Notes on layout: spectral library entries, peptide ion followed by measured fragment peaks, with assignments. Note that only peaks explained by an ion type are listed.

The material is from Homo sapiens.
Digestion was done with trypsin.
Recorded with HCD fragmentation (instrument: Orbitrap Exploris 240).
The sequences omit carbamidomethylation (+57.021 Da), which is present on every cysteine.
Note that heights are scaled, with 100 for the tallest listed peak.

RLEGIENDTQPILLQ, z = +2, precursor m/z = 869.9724
260.160 34 y2
324.228 25 int PIL
569.340 14 b5
569.778 14 b10-H2O²⁺
583.383 16 y5
627.312 18 b11²⁺
698.384 14 b6
812.415 11 b7
927.454 24 b8
1028.497 12 b9
1128.562 24 a10
1156.558 100 b10
1338.698 20 a12
1366.695 27 b12
1451.780 23 a13
1479.777 28 b13
How sure: 0.99